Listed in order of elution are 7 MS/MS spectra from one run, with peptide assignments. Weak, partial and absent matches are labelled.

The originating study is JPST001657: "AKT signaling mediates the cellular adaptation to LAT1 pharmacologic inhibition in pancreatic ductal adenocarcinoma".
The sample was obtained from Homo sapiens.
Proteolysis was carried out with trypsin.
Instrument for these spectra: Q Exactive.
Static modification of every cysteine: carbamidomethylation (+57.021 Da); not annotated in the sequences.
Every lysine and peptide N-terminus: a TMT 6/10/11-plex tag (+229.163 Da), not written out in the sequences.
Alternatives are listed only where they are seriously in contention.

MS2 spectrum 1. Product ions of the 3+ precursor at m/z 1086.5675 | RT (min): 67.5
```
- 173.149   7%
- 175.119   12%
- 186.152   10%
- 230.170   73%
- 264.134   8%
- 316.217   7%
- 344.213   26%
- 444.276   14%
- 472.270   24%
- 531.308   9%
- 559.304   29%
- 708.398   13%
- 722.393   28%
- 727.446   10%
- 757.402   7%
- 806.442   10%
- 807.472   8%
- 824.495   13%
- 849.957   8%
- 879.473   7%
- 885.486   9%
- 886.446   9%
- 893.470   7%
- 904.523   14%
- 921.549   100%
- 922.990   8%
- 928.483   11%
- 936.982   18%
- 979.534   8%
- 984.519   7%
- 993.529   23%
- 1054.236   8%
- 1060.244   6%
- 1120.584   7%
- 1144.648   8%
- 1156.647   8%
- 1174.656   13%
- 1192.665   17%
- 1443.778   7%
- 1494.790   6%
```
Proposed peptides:
1. NQSPTEAEKPASSSLPSS[+79.9663]PPPQLLTR (confidence 0.85)
2. NQSPTEAEKPASSSLPS[+79.9663]SPPPQLLTR (confidence 0.05)
3. NQSPTEAEKPASSS[+79.9663]LPSSPPPQLLTR (confidence 0.05)
Monoisotopic mass: 3256.6746 Da
Annotated peaks, taking the likeliest candidate: {"y1": 175.12, "whole tag": 230.17, "a1": 316.22, "b1": 344.21, "a2": 444.28, "b2": 472.27, "a3": 531.31, "b3": 559.30, "b9(2+)": 722.39, "y6": 727.45, "b5": 757.40, "b11(2+)": 806.44, "y7-NH3": 807.47, "y7": 824.50, "b12(2+)": 849.96, "internal PTEAEK": 885.49, "b6": 886.45, "b13(2+)": 893.47, "y8-NH3": 904.52, "y8": 921.55, "b14(2+)": 936.98, "b15-H2O(2+)": 984.52, "b15(2+)": 993.53, "y11-H3PO4": 1174.66, "b9": 1443.78}

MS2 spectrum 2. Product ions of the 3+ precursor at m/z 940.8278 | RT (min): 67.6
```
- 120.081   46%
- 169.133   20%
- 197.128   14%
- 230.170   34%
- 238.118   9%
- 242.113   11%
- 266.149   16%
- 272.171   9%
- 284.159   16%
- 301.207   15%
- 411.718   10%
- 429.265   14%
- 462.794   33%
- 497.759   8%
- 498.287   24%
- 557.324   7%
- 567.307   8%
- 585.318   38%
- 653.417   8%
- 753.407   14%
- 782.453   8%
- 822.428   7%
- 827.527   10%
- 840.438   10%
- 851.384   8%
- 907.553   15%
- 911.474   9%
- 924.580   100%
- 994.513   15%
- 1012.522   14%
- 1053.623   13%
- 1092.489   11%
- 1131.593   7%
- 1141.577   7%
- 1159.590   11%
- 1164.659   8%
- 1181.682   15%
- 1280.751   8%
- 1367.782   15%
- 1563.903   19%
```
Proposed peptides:
1. AQSS[+79.9663]PASATFPVSVQEPPTKPR (confidence 0.50)
2. AQS[+79.9663]SPASATFPVSVQEPPTKPR (confidence 0.50)
Annotated peaks, taking the likeliest candidate: {"immonium F": 120.08, "internal PV-CO": 169.13, "internal PV": 197.13, "whole tag": 230.17, "internal PVS-H2O": 266.15, "y2": 272.17, "internal PVS": 284.16, "b1": 301.21, "b2": 429.27, "y6(2+)": 462.79, "b3-H2O": 498.29, "b4-H3PO4": 585.32, "internal PPTK": 653.42, "b6-H3PO4": 753.41, "y12(2+)": 782.45, "y5": 827.53, "b7-H3PO4": 840.44, "b6": 851.38, "y6-NH3": 907.55, "b8-H3PO4": 911.47, "y6": 924.58, "b9-H3PO4": 1012.52, "y7": 1053.62, "b9-H2O": 1092.49, "b10-H3PO4": 1159.59, "y8-NH3": 1164.66, "y8": 1181.68, "y9": 1280.75, "y10": 1367.78, "y12": 1563.90}

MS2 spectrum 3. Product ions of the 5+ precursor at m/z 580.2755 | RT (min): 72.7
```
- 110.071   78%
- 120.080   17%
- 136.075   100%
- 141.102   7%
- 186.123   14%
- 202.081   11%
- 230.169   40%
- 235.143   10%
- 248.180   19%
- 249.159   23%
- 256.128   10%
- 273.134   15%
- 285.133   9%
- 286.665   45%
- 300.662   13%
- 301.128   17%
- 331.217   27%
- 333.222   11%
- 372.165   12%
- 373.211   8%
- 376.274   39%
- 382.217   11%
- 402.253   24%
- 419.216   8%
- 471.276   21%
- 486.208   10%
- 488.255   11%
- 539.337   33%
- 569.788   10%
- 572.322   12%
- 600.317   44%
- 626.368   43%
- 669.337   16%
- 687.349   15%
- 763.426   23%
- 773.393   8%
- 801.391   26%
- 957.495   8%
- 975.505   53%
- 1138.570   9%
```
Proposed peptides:
1. TAS[+79.9663]ESNVYLNSFHYPDHSYK (confidence 0.95)
Monoisotopic mass: 2896.3475 Da
Annotated peaks: {"immonium H": 110.07, "immonium F": 120.08, "immonium Y": 136.08, "internal SN": 202.08, "whole tag": 230.17, "internal HY-CO": 273.13, "internal FH": 285.13, "internal HY": 301.13, "b1": 331.22, "internal SFH": 372.17, "y4-H2O(2+)": 373.21, "y1": 376.27, "y4(2+)": 382.22, "b2": 402.25, "b3-H3PO4": 471.28, "internal NSFH": 486.21, "y6(2+)": 488.26, "y2": 539.34, "y7(2+)": 569.79, "b4-H3PO4": 600.32, "y3": 626.37, "b5-H3PO4": 687.35, "y4": 763.43, "b6-H3PO4": 801.39, "y6-H2O": 957.50, "y6": 975.51, "y7": 1138.57}

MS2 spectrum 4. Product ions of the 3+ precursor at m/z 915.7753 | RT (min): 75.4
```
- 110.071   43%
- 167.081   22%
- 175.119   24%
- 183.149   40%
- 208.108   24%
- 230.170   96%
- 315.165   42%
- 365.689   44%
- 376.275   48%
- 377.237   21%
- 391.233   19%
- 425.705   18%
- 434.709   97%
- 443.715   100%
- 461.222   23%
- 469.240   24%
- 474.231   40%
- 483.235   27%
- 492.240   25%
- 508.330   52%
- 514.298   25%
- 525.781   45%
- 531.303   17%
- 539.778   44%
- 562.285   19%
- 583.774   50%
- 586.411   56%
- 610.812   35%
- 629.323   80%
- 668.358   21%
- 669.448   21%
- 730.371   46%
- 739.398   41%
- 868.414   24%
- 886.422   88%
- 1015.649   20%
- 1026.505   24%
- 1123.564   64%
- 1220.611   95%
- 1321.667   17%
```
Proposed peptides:
1. FHDTSS[+79.9663]PLMVTPPSAEAHWAVR (confidence 0.90)
2. FHDTS[+79.9663]SPLMVTPPSAEAHWAVR (confidence 0.10)
Monoisotopic mass: 2744.2985 Da
Annotated peaks, taking the likeliest candidate: {"immonium H": 110.07, "y1": 175.12, "whole tag": 230.17, "b3(2+)": 315.17, "b4(2+)": 365.69, "b1": 377.24, "b6-H3PO4(2+)": 443.72, "b7-H3PO4(2+)": 492.24, "b2": 514.30, "y4": 531.30, "y10(2+)": 562.29, "y11(2+)": 610.81, "b3": 629.32, "y5": 668.36, "b4": 730.37, "y6": 739.40, "b6-H3PO4": 886.42, "y9": 1026.51, "y10": 1123.56, "y11": 1220.61, "y12": 1321.67}

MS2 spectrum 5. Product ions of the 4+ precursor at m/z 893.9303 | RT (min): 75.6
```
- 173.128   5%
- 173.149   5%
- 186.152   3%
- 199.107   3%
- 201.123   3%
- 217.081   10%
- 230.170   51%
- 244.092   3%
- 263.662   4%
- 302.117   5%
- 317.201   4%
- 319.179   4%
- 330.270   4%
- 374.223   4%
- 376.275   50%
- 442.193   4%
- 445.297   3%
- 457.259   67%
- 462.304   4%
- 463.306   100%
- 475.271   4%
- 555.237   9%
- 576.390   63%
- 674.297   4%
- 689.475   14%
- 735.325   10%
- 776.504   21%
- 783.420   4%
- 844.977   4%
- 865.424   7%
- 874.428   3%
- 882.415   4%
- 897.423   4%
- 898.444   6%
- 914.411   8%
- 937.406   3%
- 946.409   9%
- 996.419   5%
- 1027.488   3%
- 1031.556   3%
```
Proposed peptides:
1. SGT[+79.9663]PTQDEM[+15.9949]M[+15.9949]DKPTSSSVDTMSLLSK (confidence 0.85)
Monoisotopic mass: 3571.6953 Da
Annotated peaks: {"internal SL-CO": 173.13, "internal PT": 199.11, "internal SL": 201.12, "internal DT": 217.08, "whole tag": 230.17, "internal QD": 244.09, "b1": 317.20, "b2": 374.22, "y1": 376.28, "internal PTQD": 442.19, "y2-H2O": 445.30, "b3-H3PO4": 457.26, "y2": 463.31, "b3": 555.24, "y3": 576.39, "y4": 689.48, "b5-H2O": 735.33, "y5": 776.50, "b6-H3PO4": 783.42, "b12-H3PO4(2+)": 897.42, "b7-H3PO4": 898.44, "b12-H2O(2+)": 937.41, "b12(2+)": 946.41, "b7": 996.42, "b8-H3PO4": 1027.49}

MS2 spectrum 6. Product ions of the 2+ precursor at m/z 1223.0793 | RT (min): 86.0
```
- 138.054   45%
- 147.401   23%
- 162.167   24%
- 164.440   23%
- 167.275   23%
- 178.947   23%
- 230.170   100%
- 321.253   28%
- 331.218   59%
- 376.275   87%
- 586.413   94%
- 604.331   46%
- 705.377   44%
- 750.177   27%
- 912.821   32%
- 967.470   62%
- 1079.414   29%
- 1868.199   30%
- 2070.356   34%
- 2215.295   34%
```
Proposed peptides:
1. TICTFDSSGFESMS[+79.9663]PIK (confidence 0.65)
2. TICTFDSSGFES[+79.9663]MSPIK (confidence 0.15)
3. TICTFDSS[+79.9663]GFESMSPIK (confidence 0.05)
4. TICTFDS[+79.9663]SGFESMSPIK (confidence 0.05)
Annotated peaks, taking the likeliest candidate: {"whole tag": 230.17, "b1": 331.22, "y1": 376.28, "y3": 586.41, "b3": 604.33, "b4": 705.38, "b6": 967.47}

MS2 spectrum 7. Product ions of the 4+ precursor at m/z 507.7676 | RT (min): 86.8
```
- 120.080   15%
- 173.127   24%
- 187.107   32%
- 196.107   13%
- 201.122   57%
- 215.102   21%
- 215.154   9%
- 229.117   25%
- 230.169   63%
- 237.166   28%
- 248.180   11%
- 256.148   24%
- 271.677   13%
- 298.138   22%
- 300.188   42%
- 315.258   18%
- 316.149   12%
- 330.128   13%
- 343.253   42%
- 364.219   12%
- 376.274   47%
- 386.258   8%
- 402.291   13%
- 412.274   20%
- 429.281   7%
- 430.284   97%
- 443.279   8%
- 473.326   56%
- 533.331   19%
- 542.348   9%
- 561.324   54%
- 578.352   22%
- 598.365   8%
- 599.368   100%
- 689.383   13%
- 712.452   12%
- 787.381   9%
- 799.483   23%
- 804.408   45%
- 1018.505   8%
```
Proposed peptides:
1. ISMQDVDLSLGS[+79.9663]PK (confidence 0.99)
Monoisotopic mass: 2027.0416 Da
Annotated peaks: {"internal LS-CO": 173.13, "internal DV-CO": 187.11, "internal LS": 201.12, "internal DV": 215.10, "internal DL": 229.12, "whole tag": 230.17, "y2(2+)": 237.17, "y3-H3PO4(2+)": 271.68, "internal DLS-H2O": 298.14, "y4-H3PO4(2+)": 300.19, "a1": 315.26, "internal DLS": 316.15, "internal DVD": 330.13, "b1": 343.25, "y1": 376.27, "a2": 402.29, "b2-H2O": 412.27, "b2": 430.28, "y2": 473.33, "a3": 533.33, "y3-H3PO4": 542.35, "b3": 561.32, "y4-H3PO4": 599.37, "b4": 689.38, "y5-H3PO4": 712.45, "b5-NH3": 787.38, "y6-H3PO4": 799.48, "b5": 804.41, "b7": 1018.51}